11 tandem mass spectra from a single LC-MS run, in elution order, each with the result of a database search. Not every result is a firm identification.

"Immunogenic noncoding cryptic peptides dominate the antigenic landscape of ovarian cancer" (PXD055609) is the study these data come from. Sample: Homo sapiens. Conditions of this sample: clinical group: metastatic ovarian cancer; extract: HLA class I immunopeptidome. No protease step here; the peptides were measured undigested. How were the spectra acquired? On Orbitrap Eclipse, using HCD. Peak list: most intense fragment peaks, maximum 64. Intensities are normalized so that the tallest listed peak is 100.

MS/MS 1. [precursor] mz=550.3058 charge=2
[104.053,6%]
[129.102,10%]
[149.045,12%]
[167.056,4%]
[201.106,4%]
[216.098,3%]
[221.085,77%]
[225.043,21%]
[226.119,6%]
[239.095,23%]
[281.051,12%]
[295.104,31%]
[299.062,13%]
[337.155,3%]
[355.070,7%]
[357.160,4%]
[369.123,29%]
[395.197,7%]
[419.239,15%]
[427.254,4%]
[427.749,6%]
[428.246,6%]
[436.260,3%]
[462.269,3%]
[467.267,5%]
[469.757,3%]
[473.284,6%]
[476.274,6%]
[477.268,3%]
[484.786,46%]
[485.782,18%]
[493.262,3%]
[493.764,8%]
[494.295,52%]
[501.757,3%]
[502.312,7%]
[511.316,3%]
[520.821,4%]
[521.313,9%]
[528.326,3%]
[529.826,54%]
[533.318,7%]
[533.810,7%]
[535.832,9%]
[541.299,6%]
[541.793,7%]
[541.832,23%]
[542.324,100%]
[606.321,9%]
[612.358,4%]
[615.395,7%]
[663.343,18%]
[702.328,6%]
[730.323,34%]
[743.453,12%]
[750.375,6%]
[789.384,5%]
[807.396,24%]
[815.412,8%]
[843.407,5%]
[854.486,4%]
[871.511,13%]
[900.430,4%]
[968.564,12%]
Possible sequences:
1. MPQQARQKL | 0.99
Share of listed intensity explained: 16%
Fragment ions:
484.786,y_8 2+
871.511,y_7
743.453,y_6
968.564,y_8
615.395,y_5
541.793,precursor-NH3 2+
428.246,y_7-NH3 2+ iso1
104.053,immonium M
541.299,precursor-H2O 2+
427.749,y_7-NH3 2+
476.274,y_8-NH3 2+
357.160,b_3
201.106,a_2
854.486,y_7-NH3
436.260,y_7 2+

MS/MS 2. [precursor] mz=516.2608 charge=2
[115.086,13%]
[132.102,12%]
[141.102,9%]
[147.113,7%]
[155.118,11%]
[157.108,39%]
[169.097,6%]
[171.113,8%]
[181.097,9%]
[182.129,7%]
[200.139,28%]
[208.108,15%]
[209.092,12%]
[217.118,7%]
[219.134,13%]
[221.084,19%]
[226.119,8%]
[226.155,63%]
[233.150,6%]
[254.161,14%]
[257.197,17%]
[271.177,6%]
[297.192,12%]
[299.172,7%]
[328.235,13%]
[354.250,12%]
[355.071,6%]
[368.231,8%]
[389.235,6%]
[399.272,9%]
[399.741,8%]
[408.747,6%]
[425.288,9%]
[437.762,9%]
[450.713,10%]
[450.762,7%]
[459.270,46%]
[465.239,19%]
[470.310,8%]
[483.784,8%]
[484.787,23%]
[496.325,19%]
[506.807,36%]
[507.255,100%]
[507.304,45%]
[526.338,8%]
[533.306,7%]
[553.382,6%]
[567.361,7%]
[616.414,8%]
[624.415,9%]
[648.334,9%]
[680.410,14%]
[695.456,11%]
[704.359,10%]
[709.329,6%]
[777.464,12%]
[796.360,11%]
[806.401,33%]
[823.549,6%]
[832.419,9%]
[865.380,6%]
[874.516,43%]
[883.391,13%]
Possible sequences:
1. QPSADRASSL | 0.98
Share of listed intensity explained: 25%
Fragment ions:
507.255,precursor-H2O 2+
806.401,y_8
208.108,b_2-H2O
219.134,y_2
883.391,b_9-NH3
209.092,b_2-NH3
132.102,y_1
796.360,b_8-NH3
450.713,b_9 2+
648.334,y_6
226.119,b_2
533.306,y_5
709.329,b_7-NH3

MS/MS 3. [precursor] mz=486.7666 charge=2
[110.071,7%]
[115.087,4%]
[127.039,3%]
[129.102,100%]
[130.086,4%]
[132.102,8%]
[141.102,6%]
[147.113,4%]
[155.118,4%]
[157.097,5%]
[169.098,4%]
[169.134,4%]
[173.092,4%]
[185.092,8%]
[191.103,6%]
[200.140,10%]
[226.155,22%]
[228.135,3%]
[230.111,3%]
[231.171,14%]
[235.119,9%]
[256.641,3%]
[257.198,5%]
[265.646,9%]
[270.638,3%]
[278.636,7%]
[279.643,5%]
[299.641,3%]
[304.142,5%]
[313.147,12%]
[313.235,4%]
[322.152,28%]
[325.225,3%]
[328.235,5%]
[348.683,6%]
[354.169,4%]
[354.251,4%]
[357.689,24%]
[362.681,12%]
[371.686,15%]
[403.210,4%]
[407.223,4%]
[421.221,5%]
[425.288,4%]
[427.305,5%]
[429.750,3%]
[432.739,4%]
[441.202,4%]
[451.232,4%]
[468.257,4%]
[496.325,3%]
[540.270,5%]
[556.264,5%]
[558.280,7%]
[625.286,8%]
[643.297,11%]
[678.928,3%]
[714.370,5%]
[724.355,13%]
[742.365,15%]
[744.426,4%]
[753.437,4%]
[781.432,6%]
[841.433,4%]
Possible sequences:
1. SPHPHSVVL | 0.99
Share of listed intensity explained: 36%
Fragment ions:
322.152,b_3
371.686,b_7 2+
742.365,b_7
231.171,y_2
724.355,b_7-H2O
362.681,b_7-H2O 2+
313.147,b_6-H2O 2+
643.297,b_6
132.102,y_1
625.286,b_6-H2O
185.092,b_2
278.636,b_5 2+
110.071,immonium H
304.142,b_3-H2O
157.097,a_2
714.370,a_7
421.221,b_8 2+
556.264,b_5
841.433,b_8

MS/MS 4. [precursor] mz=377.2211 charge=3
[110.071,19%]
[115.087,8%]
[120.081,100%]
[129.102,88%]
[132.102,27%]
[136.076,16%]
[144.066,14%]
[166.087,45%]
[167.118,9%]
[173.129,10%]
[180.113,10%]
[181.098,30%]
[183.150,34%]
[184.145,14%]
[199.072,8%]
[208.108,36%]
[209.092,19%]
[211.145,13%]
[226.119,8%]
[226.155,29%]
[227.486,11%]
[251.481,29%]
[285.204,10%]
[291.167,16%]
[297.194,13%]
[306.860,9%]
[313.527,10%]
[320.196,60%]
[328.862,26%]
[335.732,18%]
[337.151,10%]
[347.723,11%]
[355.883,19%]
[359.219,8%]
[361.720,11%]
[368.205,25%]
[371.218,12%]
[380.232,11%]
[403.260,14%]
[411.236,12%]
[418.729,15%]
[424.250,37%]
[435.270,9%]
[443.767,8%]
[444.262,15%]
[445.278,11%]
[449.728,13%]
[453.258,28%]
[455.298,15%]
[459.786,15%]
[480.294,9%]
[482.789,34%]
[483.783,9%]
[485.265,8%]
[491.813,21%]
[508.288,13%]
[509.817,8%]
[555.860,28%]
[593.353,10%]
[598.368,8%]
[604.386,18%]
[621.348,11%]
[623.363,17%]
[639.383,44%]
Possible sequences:
1. QPQQVRKVF | 0.65
Fragment ions:
120.081,immonium F
166.087,y_1
424.250,b_7-H2O 2+
208.108,b_2-H2O
482.789,b_8 2+
209.092,b_2-NH3
444.262,y_7-NH3 2+
371.218,precursor-H2O 3+
380.232,y_6-NH3 2+
337.151,b_3-NH3
226.119,b_2

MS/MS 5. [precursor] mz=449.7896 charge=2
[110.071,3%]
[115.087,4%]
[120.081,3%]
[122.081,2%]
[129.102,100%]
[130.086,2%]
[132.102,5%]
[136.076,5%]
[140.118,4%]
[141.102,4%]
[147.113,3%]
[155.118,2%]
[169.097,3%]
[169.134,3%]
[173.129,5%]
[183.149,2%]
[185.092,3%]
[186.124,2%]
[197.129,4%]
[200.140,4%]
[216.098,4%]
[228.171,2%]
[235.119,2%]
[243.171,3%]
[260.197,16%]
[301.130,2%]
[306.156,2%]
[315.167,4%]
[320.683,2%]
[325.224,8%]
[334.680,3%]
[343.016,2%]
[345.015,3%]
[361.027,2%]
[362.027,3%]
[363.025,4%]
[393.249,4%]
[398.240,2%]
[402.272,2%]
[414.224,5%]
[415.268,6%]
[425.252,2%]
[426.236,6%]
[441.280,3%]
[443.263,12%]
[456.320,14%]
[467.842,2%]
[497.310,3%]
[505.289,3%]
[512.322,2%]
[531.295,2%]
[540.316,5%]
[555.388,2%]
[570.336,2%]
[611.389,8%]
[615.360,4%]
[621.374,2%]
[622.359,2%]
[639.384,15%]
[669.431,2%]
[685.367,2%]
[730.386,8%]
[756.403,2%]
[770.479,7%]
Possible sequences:
1. KTNVPVKL | 0.99
Share of listed intensity explained: 35%
Fragment ions:
260.197,y_2
639.384,b_6
456.320,y_4
443.263,b_4
611.389,a_6
325.224,int PVK
770.479,y_7
426.236,b_4-NH3
415.268,a_4
132.102,y_1
540.316,b_5
315.167,int TNV
441.280,precursor-NH3 2+
243.171,y_2-NH3
622.359,b_6-NH3
669.431,y_6
425.252,b_4-H2O
555.388,y_5
512.322,a_5
621.374,b_6-H2O

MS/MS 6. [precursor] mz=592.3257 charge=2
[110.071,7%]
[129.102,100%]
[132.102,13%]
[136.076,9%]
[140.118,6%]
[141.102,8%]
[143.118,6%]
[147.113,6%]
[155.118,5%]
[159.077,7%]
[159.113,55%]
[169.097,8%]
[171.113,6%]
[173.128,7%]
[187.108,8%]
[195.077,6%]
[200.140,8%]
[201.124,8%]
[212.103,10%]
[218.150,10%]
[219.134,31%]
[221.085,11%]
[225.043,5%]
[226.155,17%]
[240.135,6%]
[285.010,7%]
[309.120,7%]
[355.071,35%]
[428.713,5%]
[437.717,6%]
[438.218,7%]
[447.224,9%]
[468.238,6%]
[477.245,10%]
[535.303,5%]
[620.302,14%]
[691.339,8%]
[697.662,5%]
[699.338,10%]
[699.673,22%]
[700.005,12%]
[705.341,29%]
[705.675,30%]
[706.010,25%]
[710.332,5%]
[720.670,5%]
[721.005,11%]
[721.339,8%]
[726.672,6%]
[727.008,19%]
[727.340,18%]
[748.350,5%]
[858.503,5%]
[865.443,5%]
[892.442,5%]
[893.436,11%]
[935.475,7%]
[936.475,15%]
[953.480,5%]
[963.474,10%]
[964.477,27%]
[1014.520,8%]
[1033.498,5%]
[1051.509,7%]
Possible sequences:
1. NPNAQQTKAVL | 0.90
Share of listed intensity explained: 9%
Fragment ions:
132.102,y_1
212.103,b_2
477.245,b_9 2+
309.120,b_3-NH3
935.475,b_9-H2O
195.077,b_2-NH3
468.238,b_9-H2O 2+
953.480,b_9
858.503,y_8
535.303,y_10 2+

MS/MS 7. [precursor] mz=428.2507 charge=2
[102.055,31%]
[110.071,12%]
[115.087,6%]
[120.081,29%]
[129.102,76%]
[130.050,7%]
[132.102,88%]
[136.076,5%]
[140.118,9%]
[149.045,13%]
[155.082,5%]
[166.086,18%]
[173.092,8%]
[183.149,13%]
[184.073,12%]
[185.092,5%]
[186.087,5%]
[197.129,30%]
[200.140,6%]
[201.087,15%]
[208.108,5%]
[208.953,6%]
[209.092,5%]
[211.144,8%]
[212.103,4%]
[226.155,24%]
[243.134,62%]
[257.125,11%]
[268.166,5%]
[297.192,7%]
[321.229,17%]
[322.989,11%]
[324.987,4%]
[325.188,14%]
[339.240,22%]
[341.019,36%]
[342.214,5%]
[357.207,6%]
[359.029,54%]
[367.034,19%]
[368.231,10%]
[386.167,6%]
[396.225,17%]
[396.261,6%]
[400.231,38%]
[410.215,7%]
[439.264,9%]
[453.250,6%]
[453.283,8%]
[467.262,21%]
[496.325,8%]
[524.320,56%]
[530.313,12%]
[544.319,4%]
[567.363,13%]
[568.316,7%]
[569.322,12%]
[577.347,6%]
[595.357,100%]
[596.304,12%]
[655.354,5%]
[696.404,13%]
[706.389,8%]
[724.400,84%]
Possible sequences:
1. KPIGGAAEL | 0.99
Share of listed intensity explained: 56%
Fragment ions:
595.357,b_7
132.102,y_1
724.400,b_8
243.134,y_2-H2O
524.320,b_6
102.055,immonium E
226.155,b_2
339.240,b_3
467.262,int PIGGAA
321.229,b_3-H2O
396.225,int PIGGA
201.087,int AE
325.188,int PIGG
567.363,a_7
183.149,int PI-CO
696.404,a_8
257.125,int GGAA
706.389,b_8-H2O
453.283,b_5
211.144,int PI
173.092,int AE-CO
496.325,a_6
396.261,b_4
577.347,b_7-H2O
268.166,int PIG
186.087,int GGA

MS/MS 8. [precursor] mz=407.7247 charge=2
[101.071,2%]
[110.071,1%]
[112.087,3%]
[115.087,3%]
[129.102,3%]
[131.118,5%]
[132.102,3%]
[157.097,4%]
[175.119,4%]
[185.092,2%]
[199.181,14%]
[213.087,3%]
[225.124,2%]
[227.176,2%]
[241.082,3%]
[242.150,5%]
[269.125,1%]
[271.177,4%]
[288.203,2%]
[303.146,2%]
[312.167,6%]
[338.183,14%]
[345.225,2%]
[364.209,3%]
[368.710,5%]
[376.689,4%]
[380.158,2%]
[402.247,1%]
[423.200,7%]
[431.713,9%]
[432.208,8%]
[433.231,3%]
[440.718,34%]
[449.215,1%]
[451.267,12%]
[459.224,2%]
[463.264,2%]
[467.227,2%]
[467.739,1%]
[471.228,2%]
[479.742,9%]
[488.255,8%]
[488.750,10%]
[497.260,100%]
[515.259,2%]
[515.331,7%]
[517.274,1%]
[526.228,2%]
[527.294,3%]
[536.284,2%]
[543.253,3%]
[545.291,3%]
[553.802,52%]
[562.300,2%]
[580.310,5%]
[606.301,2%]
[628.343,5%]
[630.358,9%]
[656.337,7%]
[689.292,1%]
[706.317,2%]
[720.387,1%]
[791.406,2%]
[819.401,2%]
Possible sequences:
1. SPDGLGRL | 0.90
Share of listed intensity explained: 9%
Fragment ions:
630.358,y_6
515.331,y_5
157.097,a_2
271.177,y_2-NH3
132.102,y_1
112.087,immonium R-NH3
364.209,y_7 2+
288.203,y_2
185.092,b_2
345.225,y_3

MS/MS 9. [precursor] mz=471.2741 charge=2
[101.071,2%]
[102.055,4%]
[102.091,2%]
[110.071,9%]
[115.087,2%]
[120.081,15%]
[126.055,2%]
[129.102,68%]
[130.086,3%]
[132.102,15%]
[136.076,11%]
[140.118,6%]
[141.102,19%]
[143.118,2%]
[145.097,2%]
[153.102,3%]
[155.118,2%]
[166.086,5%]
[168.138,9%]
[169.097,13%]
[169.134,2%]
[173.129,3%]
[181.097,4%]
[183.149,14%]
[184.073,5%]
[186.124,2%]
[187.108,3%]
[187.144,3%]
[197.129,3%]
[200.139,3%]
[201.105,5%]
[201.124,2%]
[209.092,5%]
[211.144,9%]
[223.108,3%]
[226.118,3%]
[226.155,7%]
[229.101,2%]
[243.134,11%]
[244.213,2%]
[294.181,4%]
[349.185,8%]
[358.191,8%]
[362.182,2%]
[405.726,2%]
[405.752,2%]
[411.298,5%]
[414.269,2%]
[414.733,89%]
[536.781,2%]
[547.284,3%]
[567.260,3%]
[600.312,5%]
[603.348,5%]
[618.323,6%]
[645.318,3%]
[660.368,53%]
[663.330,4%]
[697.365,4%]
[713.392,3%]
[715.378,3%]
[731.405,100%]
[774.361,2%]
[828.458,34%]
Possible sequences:
1. LPAGSRVEL | 0.99
Share of listed intensity explained: 59%
Fragment ions:
731.405,y_7
414.733,y_8 2+
660.368,y_6
828.458,y_8
141.102,int PA-CO
132.102,y_1
183.149,a_2
169.097,int PA
243.134,y_2-H2O
211.144,b_2
603.348,y_5
102.055,immonium E
713.392,y_7-H2O
226.118,int PAG
405.726,b_8 2+

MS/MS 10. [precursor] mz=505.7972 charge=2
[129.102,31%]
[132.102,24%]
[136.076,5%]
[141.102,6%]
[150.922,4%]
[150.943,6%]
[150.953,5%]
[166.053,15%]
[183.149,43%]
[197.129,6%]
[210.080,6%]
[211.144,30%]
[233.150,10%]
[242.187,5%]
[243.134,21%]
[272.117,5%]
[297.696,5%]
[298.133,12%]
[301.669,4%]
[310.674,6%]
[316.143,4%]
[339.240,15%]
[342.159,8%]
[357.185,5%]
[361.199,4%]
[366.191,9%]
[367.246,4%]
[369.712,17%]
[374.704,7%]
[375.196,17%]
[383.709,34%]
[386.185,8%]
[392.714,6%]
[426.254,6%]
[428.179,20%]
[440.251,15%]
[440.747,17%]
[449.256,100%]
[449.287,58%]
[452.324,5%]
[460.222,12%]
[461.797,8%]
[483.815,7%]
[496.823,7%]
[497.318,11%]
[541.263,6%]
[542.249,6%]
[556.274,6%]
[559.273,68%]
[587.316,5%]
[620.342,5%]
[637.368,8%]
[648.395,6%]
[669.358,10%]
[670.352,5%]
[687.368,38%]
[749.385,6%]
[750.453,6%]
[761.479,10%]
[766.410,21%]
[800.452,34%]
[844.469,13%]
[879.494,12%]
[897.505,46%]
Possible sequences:
1. IPLKPSNEL | 0.99
Share of listed intensity explained: 55%
Fragment ions:
449.256,y_8 2+
559.273,y_5
897.505,y_8
183.149,a_2
687.368,y_6
800.452,y_7
211.144,b_2
132.102,y_1
243.134,y_2-H2O
428.179,int PSNE
440.747,y_8-NH3 2+
440.251,b_8 2+
339.240,int PLK
879.494,b_8
669.358,y_6-H2O
637.368,int PLKPSN
541.263,y_5-H2O
542.249,y_5-NH3
750.453,b_7
452.324,b_4
242.187,int LK

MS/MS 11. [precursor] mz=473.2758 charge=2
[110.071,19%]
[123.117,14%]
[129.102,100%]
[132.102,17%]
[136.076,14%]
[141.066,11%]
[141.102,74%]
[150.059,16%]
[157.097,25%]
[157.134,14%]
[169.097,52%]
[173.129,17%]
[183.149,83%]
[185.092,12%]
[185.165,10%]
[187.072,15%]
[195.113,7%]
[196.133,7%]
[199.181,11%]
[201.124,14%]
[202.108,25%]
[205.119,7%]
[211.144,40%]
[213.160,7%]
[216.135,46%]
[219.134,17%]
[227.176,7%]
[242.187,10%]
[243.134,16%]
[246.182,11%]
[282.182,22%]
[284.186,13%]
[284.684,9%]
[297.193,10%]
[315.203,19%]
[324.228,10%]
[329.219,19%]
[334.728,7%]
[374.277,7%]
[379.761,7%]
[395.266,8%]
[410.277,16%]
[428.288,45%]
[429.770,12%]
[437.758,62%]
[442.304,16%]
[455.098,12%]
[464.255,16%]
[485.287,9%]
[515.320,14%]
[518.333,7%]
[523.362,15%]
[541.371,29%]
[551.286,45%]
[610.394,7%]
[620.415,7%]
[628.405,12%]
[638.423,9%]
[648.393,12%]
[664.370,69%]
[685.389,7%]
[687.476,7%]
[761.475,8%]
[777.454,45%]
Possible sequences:
1. APLLSKVSM | 0.99
Share of listed intensity explained: 41%
Fragment ions:
141.102,a_2
664.370,y_6
437.758,y_8 2+
169.097,b_2
777.454,y_7
551.286,y_5
428.288,int LSKV
282.182,b_3
315.203,int SKV
329.219,int LSK
150.059,y_1
442.304,int LLSK
464.255,y_4
324.228,int PLL
297.193,int SKV-H2O
638.423,int PLLSKV
395.266,b_4
610.394,b_6